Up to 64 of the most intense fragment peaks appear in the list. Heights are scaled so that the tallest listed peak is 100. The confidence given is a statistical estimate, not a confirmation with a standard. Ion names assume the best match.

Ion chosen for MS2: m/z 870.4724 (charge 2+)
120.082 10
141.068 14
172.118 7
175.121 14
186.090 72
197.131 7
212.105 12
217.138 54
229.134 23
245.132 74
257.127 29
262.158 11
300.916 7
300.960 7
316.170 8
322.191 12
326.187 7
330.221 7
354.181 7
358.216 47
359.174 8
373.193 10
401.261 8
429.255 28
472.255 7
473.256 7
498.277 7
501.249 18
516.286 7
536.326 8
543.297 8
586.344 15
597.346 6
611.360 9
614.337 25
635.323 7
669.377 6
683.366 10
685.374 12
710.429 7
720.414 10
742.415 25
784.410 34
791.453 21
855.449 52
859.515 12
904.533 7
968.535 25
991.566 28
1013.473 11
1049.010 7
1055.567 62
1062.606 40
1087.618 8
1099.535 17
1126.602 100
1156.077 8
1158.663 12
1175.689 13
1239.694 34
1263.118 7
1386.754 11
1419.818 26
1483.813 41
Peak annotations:
  175.12 y1 +R
  322.19 y2 +F
  536.33 y4 +TI
  683.37 y5 +M[Oxidation]
  784.41 y6 +T
  855.45 y7 +A
  968.54 y8 +L
  1055.57 y9 +S
  1126.60 y10 +A
  1239.69 y11 +I
  1386.75 y12 +F
  1483.81 y13 +P
  742.42 y13++
  186.09 b3 +GGA
  257.13 b4 +A
  354.18 b5 +P
  501.25 b6 +F
  614.34 b7 +I
  685.37 b8 +A
  720.41 y6-CH4SO
  791.45 y7-CH4SO
  904.53 y8-CH4SO
  991.57 y9-CH4SO
  1062.61 y10-CH4SO
  1175.69 y11-CH4SO
  1419.82 y13-CH4SO
  229.13 a4
  326.19 a5
  473.26 a6
  586.34 a7
  217.14 PF-CO internal
  245.13 PF internal
  316.17 APF internal
  358.22 PFI internal
  429.26 APFI internal
  516.29 PFIAS internal
  120.08 immonium F
First choice: GGAAPFIASLATM[Oxidation]TIFR (near certain, 99%)
Mods: oxidation on M13; Molecular formula: C79H126N20O22S; Calculated mass: 1738.9076 Da; Precursor mass error: +13.0 ppm; Explained intensity: 81%; Backbone bonds with an ion: 13 of 16; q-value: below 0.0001; Order taken from the database: G1-A3, T14-I15

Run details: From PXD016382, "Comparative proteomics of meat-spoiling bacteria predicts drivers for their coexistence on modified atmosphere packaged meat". The sample: material: bacterial cells; medium: meat simulation medium; time: exponential growth phase. Digestion enzyme: trypsin. Which instrument and fragmentation? Q Exactive HF-X and HCD.